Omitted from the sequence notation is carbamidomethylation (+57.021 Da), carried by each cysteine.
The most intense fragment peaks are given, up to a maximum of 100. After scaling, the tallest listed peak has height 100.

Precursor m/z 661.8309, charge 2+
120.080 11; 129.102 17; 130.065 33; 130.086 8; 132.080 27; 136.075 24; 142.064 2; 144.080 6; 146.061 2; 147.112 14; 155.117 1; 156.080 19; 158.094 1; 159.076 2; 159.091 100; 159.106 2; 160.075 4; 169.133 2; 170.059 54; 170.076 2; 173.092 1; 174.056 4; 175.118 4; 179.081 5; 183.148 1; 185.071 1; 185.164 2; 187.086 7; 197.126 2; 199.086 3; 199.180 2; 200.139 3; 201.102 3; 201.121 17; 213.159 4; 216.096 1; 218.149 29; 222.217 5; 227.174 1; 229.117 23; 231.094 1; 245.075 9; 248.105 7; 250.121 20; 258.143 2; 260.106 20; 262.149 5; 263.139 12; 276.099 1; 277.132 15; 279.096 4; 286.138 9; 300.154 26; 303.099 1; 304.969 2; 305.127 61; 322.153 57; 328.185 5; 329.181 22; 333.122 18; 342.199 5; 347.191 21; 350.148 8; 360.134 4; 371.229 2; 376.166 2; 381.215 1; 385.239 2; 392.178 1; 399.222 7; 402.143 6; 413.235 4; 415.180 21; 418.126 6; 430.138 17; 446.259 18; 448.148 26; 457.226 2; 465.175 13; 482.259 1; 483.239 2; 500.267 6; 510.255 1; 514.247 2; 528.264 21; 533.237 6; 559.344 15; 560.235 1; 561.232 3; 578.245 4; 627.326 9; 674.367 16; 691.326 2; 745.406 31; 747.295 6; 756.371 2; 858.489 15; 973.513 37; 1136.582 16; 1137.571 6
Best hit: WYDIADLVEAK
P(correct): 99%
PTMs: none; Chemical formula: C62H91N13O19; Monoisotopic mass: 1321.6554 Da; Precursor mass error: -6.2 ppm; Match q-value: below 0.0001; Protein: Katanin p60 ATPase-containing subunit A1 (Katna1, Q9WV86); Position in protein: 208-218
Annotated peaks: 129.102 y1-H2O; 130.086 y1-NH3; 136.075 imm(Y); 147.112 y1; 159.091 imm(W); 185.164 internal LV-CO; 200.139 y2-H2O; 201.121 y2-NH3; 213.159 internal LV; 218.149 y2; 229.117 internal DI; 279.096 internal YD; 300.154 internal DIA; 322.153 a2; 328.185 internal DLV; 329.181 y3-H2O; 342.199 internal LVE; 347.191 y3; 350.148 b2; 392.178 internal YDI; 399.222 internal ADLV; 413.235 internal IADL; 415.180 internal DIAD; 446.259 y4; 457.226 internal DLVE; 465.175 b3; 559.344 y5; 674.367 y6; 745.406 y7; 858.489 y8; 973.513 y9; 1136.582 y10

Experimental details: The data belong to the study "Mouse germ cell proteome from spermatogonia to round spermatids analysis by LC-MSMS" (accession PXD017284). The material is from Mus musculus. Conditions of this sample: material: male germ cells; fraction: fraction 1. Digestion was done with trypsin. Mass spectrometer Q Exactive HF, fragmentation HCD.